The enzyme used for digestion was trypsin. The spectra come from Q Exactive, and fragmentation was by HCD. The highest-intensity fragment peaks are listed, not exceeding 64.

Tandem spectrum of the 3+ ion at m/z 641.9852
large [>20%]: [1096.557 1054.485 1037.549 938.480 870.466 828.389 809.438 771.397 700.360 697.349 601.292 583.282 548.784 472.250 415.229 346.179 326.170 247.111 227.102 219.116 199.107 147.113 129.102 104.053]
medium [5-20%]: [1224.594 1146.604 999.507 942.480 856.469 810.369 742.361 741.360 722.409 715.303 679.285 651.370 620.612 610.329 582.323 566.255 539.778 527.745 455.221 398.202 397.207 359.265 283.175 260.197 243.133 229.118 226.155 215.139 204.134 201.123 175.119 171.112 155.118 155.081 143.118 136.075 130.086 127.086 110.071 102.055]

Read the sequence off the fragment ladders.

From precursor m/z 641.9852 and charge 3+, the neutral mass comes to 1922.934 Da.

y ions read from the C-terminal end; the starting point is water plus a proton (19.018):
y1 147.113: +128.095 = K
y2 204.134: +57.021 = G
y4 415.229: +211.095 = a gap (could be N + P, in either order)
y5 472.250: +57.021 = G
y6 601.292: +129.042 = E
y7 700.360: +99.068 = V
y8 771.397: +71.037 = A
y9 870.466: +99.069 = V
y10 999.507: +129.041 = E
y11 1096.557: +97.050 = P
From the end of the y ladder to the whole peptide (MH+): 827.38 = a gap, left open

We read the b series from the N-terminus, starting from a proton (1.007):
b2 155.081: +154.074 = a gap (could be G + P, in either order)
b3 283.175: +128.094 = K
b 582.323: +299.148 = a gap (could be L/I + W, in either order)
b 697.349: +115.026 = D
b 828.389: +131.040 = M
b 1054.485: +226.096 = a gap (could be E + P, in either order)
b 1224.594: +170.109 = a gap (could be A + V, or G + L/I, in either order)

Reading, N- to C-terminus: [154.074]K[299.148]DMPEVAVEG[211.095]GK (unresolved stretches are given as masses).

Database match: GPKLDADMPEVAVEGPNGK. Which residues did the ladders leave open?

154.074: GP, 154.074 by calculation
299.148: LDA, 299.148 by calculation
211.095: PN, 211.096 by calculation
Total: 1922.941 Da calculated, 1922.934 Da from the precursor.

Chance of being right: 99%
Matched peaks: 828.389 = b(8) | 472.250 = y(5) | 771.397 = y(8) | 227.102 = internal-PE | 601.292 = y(6) | 700.360 = y(7) | 697.349 = b(7) | 1054.485 = b(10) | 870.466 = y(9) | 104.053 = imm(M) | 199.107 = internal-PE-28 | 415.229 = y(4) | 583.282 = y(6)-18 | 129.102 = y(1)-18 | 326.170 = internal-PEV | 548.784 = y(11)^2+ | 1096.557 = y(11) | 147.113 = y(1) | 999.507 = y(10) | 397.207 = internal-PEVA | 143.118 = internal-VA-28 | 171.112 = internal-VA | 455.221 = y(5)-17 | 398.202 = y(4)-17 | 201.123 = internal-LD-28 | 582.323 = b(6) | 226.155 = internal-PK | 204.134 = y(2) | 127.086 = a(2) | 1224.594 = b(12) | 283.175 = b(3) | 527.745 = b(10)^2+ | 155.081 = b(2) | 130.086 = y(1)-17 | 229.118 = internal-LD | 539.778 = y(11)-18^2+ | 102.055 = imm(E)